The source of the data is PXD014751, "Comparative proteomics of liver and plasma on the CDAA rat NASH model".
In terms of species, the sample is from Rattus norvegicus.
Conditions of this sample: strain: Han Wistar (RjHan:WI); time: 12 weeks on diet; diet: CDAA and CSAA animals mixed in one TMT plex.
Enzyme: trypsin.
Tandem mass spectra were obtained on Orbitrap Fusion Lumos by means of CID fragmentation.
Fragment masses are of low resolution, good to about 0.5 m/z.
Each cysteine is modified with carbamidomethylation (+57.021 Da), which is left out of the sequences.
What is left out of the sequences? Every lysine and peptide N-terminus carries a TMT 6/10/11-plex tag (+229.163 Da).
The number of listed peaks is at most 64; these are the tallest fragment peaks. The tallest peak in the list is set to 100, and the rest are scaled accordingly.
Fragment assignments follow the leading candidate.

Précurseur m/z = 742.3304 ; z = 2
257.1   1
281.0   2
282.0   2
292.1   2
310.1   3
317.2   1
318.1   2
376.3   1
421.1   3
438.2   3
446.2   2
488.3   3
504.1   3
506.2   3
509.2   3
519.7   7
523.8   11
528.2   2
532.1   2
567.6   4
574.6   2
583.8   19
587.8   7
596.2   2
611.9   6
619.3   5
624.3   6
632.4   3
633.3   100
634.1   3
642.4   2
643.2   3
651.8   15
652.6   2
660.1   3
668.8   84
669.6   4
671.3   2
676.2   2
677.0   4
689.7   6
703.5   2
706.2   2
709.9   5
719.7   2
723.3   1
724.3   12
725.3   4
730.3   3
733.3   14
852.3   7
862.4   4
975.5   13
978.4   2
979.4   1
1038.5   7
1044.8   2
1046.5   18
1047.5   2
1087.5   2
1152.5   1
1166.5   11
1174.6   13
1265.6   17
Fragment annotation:
ion	m/z
y3+	318.1
b2-H2O+	488.3
b2+	506.2
y6+	632.4
p-H2O++	733.3
b5+	852.3
y9+	978.4
y9+ isotope	979.4
b7+	1038.5
b8+	1166.5
b9+	1265.6
First choice: FECGEGEQVAE
Confidence in the match: 90%
Next best: none close
Calculated mass: 1482.6500 Da | Bond coverage: 5 of 10 | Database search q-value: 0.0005 | Taxon: Rattus norvegicus | Observed mass: 1482.646 Da | Stretches of unproven order: F1-E2, C3-E5, G6-E7, A10-E11